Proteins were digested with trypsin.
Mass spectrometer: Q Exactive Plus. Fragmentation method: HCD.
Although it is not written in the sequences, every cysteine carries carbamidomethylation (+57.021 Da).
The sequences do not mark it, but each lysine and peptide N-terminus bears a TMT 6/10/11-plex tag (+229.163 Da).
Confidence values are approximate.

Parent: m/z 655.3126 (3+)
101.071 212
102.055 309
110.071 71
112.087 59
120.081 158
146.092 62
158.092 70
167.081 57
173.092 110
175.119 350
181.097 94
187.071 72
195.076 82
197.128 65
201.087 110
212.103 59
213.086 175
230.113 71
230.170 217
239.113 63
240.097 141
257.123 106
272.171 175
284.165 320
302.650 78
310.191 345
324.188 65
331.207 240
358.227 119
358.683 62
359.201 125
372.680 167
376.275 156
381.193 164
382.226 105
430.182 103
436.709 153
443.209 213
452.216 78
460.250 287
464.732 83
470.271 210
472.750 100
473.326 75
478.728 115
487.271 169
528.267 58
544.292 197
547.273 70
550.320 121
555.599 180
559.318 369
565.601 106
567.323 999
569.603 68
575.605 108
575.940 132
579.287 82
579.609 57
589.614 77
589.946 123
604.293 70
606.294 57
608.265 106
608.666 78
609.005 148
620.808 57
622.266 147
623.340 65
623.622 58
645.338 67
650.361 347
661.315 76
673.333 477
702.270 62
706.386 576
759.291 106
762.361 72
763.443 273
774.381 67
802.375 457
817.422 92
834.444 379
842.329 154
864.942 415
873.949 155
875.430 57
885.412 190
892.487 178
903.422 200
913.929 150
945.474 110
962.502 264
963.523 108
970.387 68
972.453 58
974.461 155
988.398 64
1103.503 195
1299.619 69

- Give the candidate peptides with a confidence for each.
  QEGEETAELT[+79.9663]PPTPR
Confidence: near certain

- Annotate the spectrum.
  567.323	y5
673.333	b4
802.375	b5
175.119	y1
650.361	y6-98
284.165	y5^2
102.055	imm. E
763.443	y7-98
230.170	cleaved tag
101.071	imm. Q
470.271	y4
903.422	b6
544.292	b3
1103.503	b8
885.412	b6-18
892.487	y8-98
272.171	y2
487.271	b2
974.461	b7
358.227	b1
963.523	y9-98
382.226	y7-98^2
158.092	y1-17
1299.619	b10-98
774.381	a5
645.338	a4
112.087	imm. R-17
972.453	y8-18
875.430	a6